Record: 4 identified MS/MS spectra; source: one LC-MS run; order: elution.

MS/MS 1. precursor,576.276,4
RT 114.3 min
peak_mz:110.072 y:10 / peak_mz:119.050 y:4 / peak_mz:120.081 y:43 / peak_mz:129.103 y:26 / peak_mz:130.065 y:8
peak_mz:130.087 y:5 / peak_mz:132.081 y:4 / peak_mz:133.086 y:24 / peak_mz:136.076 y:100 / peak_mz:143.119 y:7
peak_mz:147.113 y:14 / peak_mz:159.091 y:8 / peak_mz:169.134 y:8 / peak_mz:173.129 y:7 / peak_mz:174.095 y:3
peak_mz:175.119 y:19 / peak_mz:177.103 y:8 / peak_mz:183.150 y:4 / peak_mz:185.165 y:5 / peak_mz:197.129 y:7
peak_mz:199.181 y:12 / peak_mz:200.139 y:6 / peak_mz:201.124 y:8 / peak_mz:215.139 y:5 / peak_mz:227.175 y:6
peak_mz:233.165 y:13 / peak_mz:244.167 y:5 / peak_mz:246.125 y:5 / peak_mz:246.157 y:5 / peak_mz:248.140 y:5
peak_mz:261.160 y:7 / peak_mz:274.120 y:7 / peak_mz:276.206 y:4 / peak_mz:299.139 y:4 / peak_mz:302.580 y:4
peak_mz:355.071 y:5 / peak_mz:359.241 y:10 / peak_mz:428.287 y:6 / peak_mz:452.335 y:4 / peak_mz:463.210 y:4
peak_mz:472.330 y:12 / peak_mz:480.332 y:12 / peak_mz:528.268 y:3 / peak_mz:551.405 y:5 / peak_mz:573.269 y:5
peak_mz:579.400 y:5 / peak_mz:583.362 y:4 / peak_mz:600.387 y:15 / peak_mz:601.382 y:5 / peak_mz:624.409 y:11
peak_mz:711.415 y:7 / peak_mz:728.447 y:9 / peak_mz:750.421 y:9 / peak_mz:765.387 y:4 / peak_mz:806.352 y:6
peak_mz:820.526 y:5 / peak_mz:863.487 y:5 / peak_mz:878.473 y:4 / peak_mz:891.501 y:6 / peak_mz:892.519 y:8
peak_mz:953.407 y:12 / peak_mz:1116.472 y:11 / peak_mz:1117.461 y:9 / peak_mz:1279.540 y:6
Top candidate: YDNRGEAFYYMYQQILAR via the M+1 peak
Reliability: almost certain, 99%
Modifications: none | Calculated monoisotopic mass: 2300.0684 Da | Bonds covered: 11 of 17
Peak annotations:
peak_mz:110.072 y:10 id:unknown / peak_mz:119.050 y:4 id:unknown / peak_mz:120.081 y:43 id:imm. F / peak_mz:129.103 y:26 id:unknown / peak_mz:130.065 y:8 id:unknown
peak_mz:130.087 y:5 id:unknown / peak_mz:132.081 y:4 id:unknown / peak_mz:133.086 y:24 id:unknown / peak_mz:136.076 y:100 id:imm. Y / peak_mz:143.119 y:7 id:unknown
peak_mz:147.113 y:14 id:unknown / peak_mz:159.091 y:8 id:unknown / peak_mz:169.134 y:8 id:unknown / peak_mz:173.129 y:7 id:unknown / peak_mz:174.095 y:3 id:unknown
peak_mz:175.119 y:19 id:y1 / peak_mz:177.103 y:8 id:unknown / peak_mz:183.150 y:4 id:unknown / peak_mz:185.165 y:5 id:unknown / peak_mz:197.129 y:7 id:unknown
peak_mz:199.181 y:12 id:int(IL-CO) / peak_mz:200.139 y:6 id:unknown / peak_mz:201.124 y:8 id:unknown / peak_mz:215.139 y:5 id:unknown / peak_mz:227.175 y:6 id:int(IL)
peak_mz:233.165 y:13 id:unknown / peak_mz:244.167 y:5 id:unknown / peak_mz:246.125 y:5 id:unknown / peak_mz:246.157 y:5 id:y2 / peak_mz:248.140 y:5 id:unknown
peak_mz:261.160 y:7 id:unknown / peak_mz:274.120 y:7 id:unknown / peak_mz:276.206 y:4 id:unknown / peak_mz:299.139 y:4 id:unknown / peak_mz:302.580 y:4 id:unknown
peak_mz:355.071 y:5 id:unknown / peak_mz:359.241 y:10 id:y3 / peak_mz:428.287 y:6 id:unknown / peak_mz:452.335 y:4 id:unknown / peak_mz:463.210 y:4 id:unknown
peak_mz:472.330 y:12 id:y4 / peak_mz:480.332 y:12 id:unknown / peak_mz:528.268 y:3 id:unknown / peak_mz:551.405 y:5 id:unknown / peak_mz:573.269 y:5 id:unknown
peak_mz:579.400 y:5 id:unknown / peak_mz:583.362 y:4 id:y5-NH3 / peak_mz:600.387 y:15 id:y5 / peak_mz:601.382 y:5 id:unknown / peak_mz:624.409 y:11 id:unknown
peak_mz:711.415 y:7 id:y6-NH3 / peak_mz:728.447 y:9 id:y6 / peak_mz:750.421 y:9 id:unknown / peak_mz:765.387 y:4 id:unknown / peak_mz:806.352 y:6 id:b7
peak_mz:820.526 y:5 id:unknown / peak_mz:863.487 y:5 id:unknown / peak_mz:878.473 y:4 id:unknown / peak_mz:891.501 y:6 id:y7 / peak_mz:892.519 y:8 id:unknown
peak_mz:953.407 y:12 id:b8 / peak_mz:1116.472 y:11 id:b9 / peak_mz:1117.461 y:9 id:unknown / peak_mz:1279.540 y:6 id:b10

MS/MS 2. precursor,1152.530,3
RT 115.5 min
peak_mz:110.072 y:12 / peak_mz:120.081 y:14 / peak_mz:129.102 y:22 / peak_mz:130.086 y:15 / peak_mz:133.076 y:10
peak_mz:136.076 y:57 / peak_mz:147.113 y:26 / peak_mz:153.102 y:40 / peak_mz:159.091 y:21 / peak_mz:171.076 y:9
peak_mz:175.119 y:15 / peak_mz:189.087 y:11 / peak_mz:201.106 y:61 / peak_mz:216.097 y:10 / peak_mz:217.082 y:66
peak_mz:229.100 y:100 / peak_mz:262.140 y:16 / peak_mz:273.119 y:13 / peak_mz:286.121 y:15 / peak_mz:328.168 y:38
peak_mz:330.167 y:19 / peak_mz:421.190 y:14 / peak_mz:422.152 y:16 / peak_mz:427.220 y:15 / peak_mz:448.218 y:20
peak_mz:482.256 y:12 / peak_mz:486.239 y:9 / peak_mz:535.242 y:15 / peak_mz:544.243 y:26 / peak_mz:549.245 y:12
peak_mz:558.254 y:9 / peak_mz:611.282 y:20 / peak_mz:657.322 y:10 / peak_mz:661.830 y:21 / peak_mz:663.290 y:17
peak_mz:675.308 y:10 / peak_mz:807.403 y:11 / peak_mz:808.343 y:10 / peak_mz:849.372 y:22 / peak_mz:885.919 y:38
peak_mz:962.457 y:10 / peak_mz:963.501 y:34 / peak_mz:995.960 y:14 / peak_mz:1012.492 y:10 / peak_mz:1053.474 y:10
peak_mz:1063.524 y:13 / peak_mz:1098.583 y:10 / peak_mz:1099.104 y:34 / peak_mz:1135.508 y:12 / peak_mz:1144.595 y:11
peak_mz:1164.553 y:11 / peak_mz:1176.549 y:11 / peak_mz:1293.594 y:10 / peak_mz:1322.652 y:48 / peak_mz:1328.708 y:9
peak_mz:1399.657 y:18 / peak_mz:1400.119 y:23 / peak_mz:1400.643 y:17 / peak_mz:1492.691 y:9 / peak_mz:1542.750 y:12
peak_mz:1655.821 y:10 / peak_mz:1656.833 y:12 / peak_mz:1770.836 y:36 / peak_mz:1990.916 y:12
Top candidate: TDIPMVGTGSQYVDGYPMGYPFDRPVYWDK via the M+1 peak
Reliability: highly likely, 85%
Alternative assignments: TDIPMVGTGSQ[Deamidated]YVDGYPMGYPFDRPVYWDK, less likely, 15%
The 1 Da shift has two readings: isotope or deamidation.
Modifications: none | Calculated monoisotopic mass: 3453.5686 Da | Bonds covered: 16 of 29
Peak annotations under the best match:
peak_mz:110.072 y:12 id:unknown / peak_mz:120.081 y:14 id:imm. F / peak_mz:129.102 y:22 id:y1-H2O / peak_mz:130.086 y:15 id:y1-NH3 / peak_mz:133.076 y:10 id:unknown
peak_mz:136.076 y:57 id:imm. Y / peak_mz:147.113 y:26 id:y1 / peak_mz:153.102 y:40 id:unknown / peak_mz:159.091 y:21 id:imm. W / peak_mz:171.076 y:9 id:unknown
peak_mz:175.119 y:15 id:unknown / peak_mz:189.087 y:11 id:a2 / peak_mz:201.106 y:61 id:int(PM-CO) / peak_mz:216.097 y:10 id:y3-NH3^2 / peak_mz:217.082 y:66 id:b2
peak_mz:229.100 y:100 id:int(PM) / peak_mz:262.140 y:16 id:y2 / peak_mz:273.119 y:13 id:int(GSQ) / peak_mz:286.121 y:15 id:int(PMG) / peak_mz:328.168 y:38 id:int(PMV)
peak_mz:330.167 y:19 id:b3 / peak_mz:421.190 y:14 id:unknown / peak_mz:422.152 y:16 id:unknown / peak_mz:427.220 y:15 id:b4 / peak_mz:448.218 y:20 id:y3
peak_mz:482.256 y:12 id:y7^2 / peak_mz:486.239 y:9 id:int(PMVGT) / peak_mz:535.242 y:15 id:unknown / peak_mz:544.243 y:26 id:unknown / peak_mz:549.245 y:12 id:unknown
peak_mz:558.254 y:9 id:b5 / peak_mz:611.282 y:20 id:y4 / peak_mz:657.322 y:10 id:b6 / peak_mz:661.830 y:21 id:y10^2 / peak_mz:663.290 y:17 id:unknown
peak_mz:675.308 y:10 id:unknown / peak_mz:807.403 y:11 id:y6 / peak_mz:808.343 y:10 id:unknown / peak_mz:849.372 y:22 id:unknown / peak_mz:885.919 y:38 id:y14^2
peak_mz:962.457 y:10 id:unknown / peak_mz:963.501 y:34 id:y7 / peak_mz:995.960 y:14 id:y16^2 / peak_mz:1012.492 y:10 id:unknown / peak_mz:1053.474 y:10 id:y17^2
peak_mz:1063.524 y:13 id:unknown / peak_mz:1098.583 y:10 id:unknown / peak_mz:1099.104 y:34 id:unknown / peak_mz:1135.508 y:12 id:unknown / peak_mz:1144.595 y:11 id:unknown
peak_mz:1164.553 y:11 id:unknown / peak_mz:1176.549 y:11 id:unknown / peak_mz:1293.594 y:10 id:unknown / peak_mz:1322.652 y:48 id:y10 / peak_mz:1328.708 y:9 id:unknown
peak_mz:1399.657 y:18 id:unknown / peak_mz:1400.119 y:23 id:unknown / peak_mz:1400.643 y:17 id:unknown / peak_mz:1492.691 y:9 id:unknown / peak_mz:1542.750 y:12 id:y12
peak_mz:1655.821 y:10 id:unknown / peak_mz:1656.833 y:12 id:unknown / peak_mz:1770.836 y:36 id:y14 / peak_mz:1990.916 y:12 id:y16

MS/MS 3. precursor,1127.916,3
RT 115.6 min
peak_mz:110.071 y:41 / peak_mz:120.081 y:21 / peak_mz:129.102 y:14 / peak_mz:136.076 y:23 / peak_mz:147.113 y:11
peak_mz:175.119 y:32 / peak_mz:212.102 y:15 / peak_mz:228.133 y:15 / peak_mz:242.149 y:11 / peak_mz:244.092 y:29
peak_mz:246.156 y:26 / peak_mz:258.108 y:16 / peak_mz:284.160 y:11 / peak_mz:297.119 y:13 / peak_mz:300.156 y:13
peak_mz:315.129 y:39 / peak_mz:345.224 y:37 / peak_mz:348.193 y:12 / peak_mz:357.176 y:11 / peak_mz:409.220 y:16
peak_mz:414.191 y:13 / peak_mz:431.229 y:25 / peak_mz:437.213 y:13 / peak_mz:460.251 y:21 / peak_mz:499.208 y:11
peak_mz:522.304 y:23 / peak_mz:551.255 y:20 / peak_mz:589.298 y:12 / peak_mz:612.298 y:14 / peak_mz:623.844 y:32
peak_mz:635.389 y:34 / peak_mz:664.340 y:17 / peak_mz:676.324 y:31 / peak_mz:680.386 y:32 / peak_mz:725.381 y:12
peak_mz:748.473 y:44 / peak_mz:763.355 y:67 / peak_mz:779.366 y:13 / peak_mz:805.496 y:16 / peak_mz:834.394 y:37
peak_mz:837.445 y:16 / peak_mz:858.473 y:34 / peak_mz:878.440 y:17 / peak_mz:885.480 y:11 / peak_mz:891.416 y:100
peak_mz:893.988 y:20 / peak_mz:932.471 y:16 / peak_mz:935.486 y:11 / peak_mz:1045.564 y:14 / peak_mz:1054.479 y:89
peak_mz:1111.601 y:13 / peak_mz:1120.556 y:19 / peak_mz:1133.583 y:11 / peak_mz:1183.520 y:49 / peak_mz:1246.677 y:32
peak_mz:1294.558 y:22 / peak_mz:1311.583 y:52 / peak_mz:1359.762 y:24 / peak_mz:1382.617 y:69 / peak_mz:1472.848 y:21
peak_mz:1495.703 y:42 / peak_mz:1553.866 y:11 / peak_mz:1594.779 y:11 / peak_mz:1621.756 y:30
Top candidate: ILGTHIIGPSAGELINEAVLAQEYGASSEDVAR via the M+1 peak
Reliability: almost certain, 99%
Modifications: none | Calculated monoisotopic mass: 3379.7260 Da | Bonds covered: 23 of 32 | From protein: Dihydrolipoyl dehydrogenase (GEV33_007518, A0A8J6LIR6)
Peak annotations:
peak_mz:110.071 y:41 id:imm. H / peak_mz:120.081 y:21 id:unknown / peak_mz:129.102 y:14 id:unknown / peak_mz:136.076 y:23 id:imm. Y / peak_mz:147.113 y:11 id:unknown
peak_mz:175.119 y:32 id:y1 / peak_mz:212.102 y:15 id:unknown / peak_mz:228.133 y:15 id:int(IN) / peak_mz:242.149 y:11 id:unknown / peak_mz:244.092 y:29 id:int(NE)
peak_mz:246.156 y:26 id:y2 / peak_mz:258.108 y:16 id:int(QE) / peak_mz:284.160 y:11 id:unknown / peak_mz:297.119 y:13 id:int(NEA-H2O) / peak_mz:300.156 y:13 id:int(GEL)
peak_mz:315.129 y:39 id:int(NEA) / peak_mz:345.224 y:37 id:y3 / peak_mz:348.193 y:12 id:unknown / peak_mz:357.176 y:11 id:int(INE) / peak_mz:409.220 y:16 id:int(LGTH)
peak_mz:414.191 y:13 id:unknown / peak_mz:431.229 y:25 id:unknown / peak_mz:437.213 y:13 id:unknown / peak_mz:460.251 y:21 id:y4 / peak_mz:499.208 y:11 id:unknown
peak_mz:522.304 y:23 id:b5 / peak_mz:551.255 y:20 id:unknown / peak_mz:589.298 y:12 id:y5 / peak_mz:612.298 y:14 id:unknown / peak_mz:623.844 y:32 id:b13^2
peak_mz:635.389 y:34 id:b6 / peak_mz:664.340 y:17 id:unknown / peak_mz:676.324 y:31 id:y6 / peak_mz:680.386 y:32 id:b14^2 / peak_mz:725.381 y:12 id:unknown
peak_mz:748.473 y:44 id:b7 / peak_mz:763.355 y:67 id:y7 / peak_mz:779.366 y:13 id:unknown / peak_mz:805.496 y:16 id:b8 / peak_mz:834.394 y:37 id:y8
peak_mz:837.445 y:16 id:unknown / peak_mz:858.473 y:34 id:b17^2 / peak_mz:878.440 y:17 id:unknown / peak_mz:885.480 y:11 id:b18-NH3^2 / peak_mz:891.416 y:100 id:y9
peak_mz:893.988 y:20 id:b18^2 / peak_mz:932.471 y:16 id:unknown / peak_mz:935.486 y:11 id:unknown / peak_mz:1045.564 y:14 id:unknown / peak_mz:1054.479 y:89 id:y10
peak_mz:1111.601 y:13 id:unknown / peak_mz:1120.556 y:19 id:unknown / peak_mz:1133.583 y:11 id:unknown / peak_mz:1183.520 y:49 id:y11 / peak_mz:1246.677 y:32 id:b13
peak_mz:1294.558 y:22 id:y12-NH3 / peak_mz:1311.583 y:52 id:y12 / peak_mz:1359.762 y:24 id:b14 / peak_mz:1382.617 y:69 id:y13 / peak_mz:1472.848 y:21 id:b15
peak_mz:1495.703 y:42 id:y14 / peak_mz:1553.866 y:11 id:unknown / peak_mz:1594.779 y:11 id:y15 / peak_mz:1621.756 y:30 id:unknown

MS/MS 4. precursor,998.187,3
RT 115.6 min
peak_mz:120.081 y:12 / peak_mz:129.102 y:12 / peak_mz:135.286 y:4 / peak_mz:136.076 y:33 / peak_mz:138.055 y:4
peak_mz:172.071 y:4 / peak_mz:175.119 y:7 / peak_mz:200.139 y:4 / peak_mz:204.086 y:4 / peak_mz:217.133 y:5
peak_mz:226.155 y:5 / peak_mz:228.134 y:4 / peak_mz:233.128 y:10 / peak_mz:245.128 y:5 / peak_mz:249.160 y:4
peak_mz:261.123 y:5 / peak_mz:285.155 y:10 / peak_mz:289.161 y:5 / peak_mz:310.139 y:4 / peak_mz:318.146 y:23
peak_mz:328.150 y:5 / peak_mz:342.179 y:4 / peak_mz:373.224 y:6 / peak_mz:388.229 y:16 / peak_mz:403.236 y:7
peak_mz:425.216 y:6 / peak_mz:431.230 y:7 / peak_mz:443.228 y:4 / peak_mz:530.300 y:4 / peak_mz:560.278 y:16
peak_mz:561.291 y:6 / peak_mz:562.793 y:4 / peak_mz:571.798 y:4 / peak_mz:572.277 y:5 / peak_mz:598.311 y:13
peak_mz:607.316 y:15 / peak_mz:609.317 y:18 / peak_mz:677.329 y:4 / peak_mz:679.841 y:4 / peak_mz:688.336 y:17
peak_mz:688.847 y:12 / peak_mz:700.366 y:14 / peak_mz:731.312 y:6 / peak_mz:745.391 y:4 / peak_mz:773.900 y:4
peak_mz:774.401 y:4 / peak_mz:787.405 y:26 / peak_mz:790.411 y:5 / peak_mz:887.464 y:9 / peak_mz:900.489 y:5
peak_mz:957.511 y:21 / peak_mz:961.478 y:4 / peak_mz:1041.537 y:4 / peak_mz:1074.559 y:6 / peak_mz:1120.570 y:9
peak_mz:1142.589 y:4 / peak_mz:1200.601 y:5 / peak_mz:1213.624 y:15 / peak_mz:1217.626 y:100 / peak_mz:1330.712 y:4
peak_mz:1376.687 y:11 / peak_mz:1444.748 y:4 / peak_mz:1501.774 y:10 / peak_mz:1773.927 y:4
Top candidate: KPFPTEPPFTAYIGNLPYGIVQGDVNR via the M+2 peak
Reliability: almost certain, 99%
Modifications: none | Calculated monoisotopic mass: 2989.5338 Da | Bonds covered: 20 of 26 | From protein: RRM domain-containing protein (GEV33_011428, A0A8J6HAT6)
Peak annotations:
peak_mz:120.081 y:12 id:imm. F / peak_mz:129.102 y:12 id:unknown / peak_mz:135.286 y:4 id:unknown / peak_mz:136.076 y:33 id:imm. Y / peak_mz:138.055 y:4 id:unknown
peak_mz:172.071 y:4 id:int(GN) / peak_mz:175.119 y:7 id:y1 / peak_mz:200.139 y:4 id:int(NL-CO) / peak_mz:204.086 y:4 id:unknown / peak_mz:217.133 y:5 id:int(PF-CO)
peak_mz:226.155 y:5 id:b2 / peak_mz:228.134 y:4 id:int(NL) / peak_mz:233.128 y:10 id:int(PY-CO) / peak_mz:245.128 y:5 id:int(PF) / peak_mz:249.160 y:4 id:unknown
peak_mz:261.123 y:5 id:int(PY) / peak_mz:285.155 y:10 id:int(IGN) / peak_mz:289.161 y:5 id:y2 / peak_mz:310.139 y:4 id:int(PTE-H2O) / peak_mz:318.146 y:23 id:int(PYG)
peak_mz:328.150 y:5 id:int(PTE) / peak_mz:342.179 y:4 id:int(PFP) / peak_mz:373.224 y:6 id:b3 / peak_mz:388.229 y:16 id:y3 / peak_mz:403.236 y:7 id:unknown
peak_mz:425.216 y:6 id:unknown / peak_mz:431.230 y:7 id:int(LPYG) / peak_mz:443.228 y:4 id:int(PFPT) / peak_mz:530.300 y:4 id:int(PYGIV) / peak_mz:560.278 y:16 id:y5
peak_mz:561.291 y:6 id:unknown / peak_mz:562.793 y:4 id:b10-H2O^2 / peak_mz:571.798 y:4 id:b10^2 / peak_mz:572.277 y:5 id:unknown / peak_mz:598.311 y:13 id:b11-H2O^2
peak_mz:607.316 y:15 id:b11^2 / peak_mz:609.317 y:18 id:y11^2 / peak_mz:677.329 y:4 id:int(PPFTAY) / peak_mz:679.841 y:4 id:b12-H2O^2 / peak_mz:688.336 y:17 id:y6
peak_mz:688.847 y:12 id:b12^2 / peak_mz:700.366 y:14 id:b6 / peak_mz:731.312 y:6 id:unknown / peak_mz:745.391 y:4 id:b13^2 / peak_mz:773.900 y:4 id:b14^2
peak_mz:774.401 y:4 id:b14^2+i / peak_mz:787.405 y:26 id:y7 / peak_mz:790.411 y:5 id:unknown / peak_mz:887.464 y:9 id:b16^2 / peak_mz:900.489 y:5 id:y8
peak_mz:957.511 y:21 id:y9 / peak_mz:961.478 y:4 id:unknown / peak_mz:1041.537 y:4 id:b9 / peak_mz:1074.559 y:6 id:unknown / peak_mz:1120.570 y:9 id:y10
peak_mz:1142.589 y:4 id:b10 / peak_mz:1200.601 y:5 id:y11-NH3 / peak_mz:1213.624 y:15 id:b11 / peak_mz:1217.626 y:100 id:y11 / peak_mz:1330.712 y:4 id:y12
peak_mz:1376.687 y:11 id:b12 / peak_mz:1444.748 y:4 id:y13 / peak_mz:1501.774 y:10 id:y14 / peak_mz:1773.927 y:4 id:b16

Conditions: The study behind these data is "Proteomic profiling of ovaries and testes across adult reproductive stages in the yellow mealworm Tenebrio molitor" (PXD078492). The specimen is from Tenebrio molitor. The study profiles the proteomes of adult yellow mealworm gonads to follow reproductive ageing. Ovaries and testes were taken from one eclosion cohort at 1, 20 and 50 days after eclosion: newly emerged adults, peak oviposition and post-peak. The sample: material: ovary; time: 1 days post-eclosion. Enzyme used for proteolysis: trypsin. The measurements used Q Exactive HF as the mass spectrometer and HCD for fragmentation.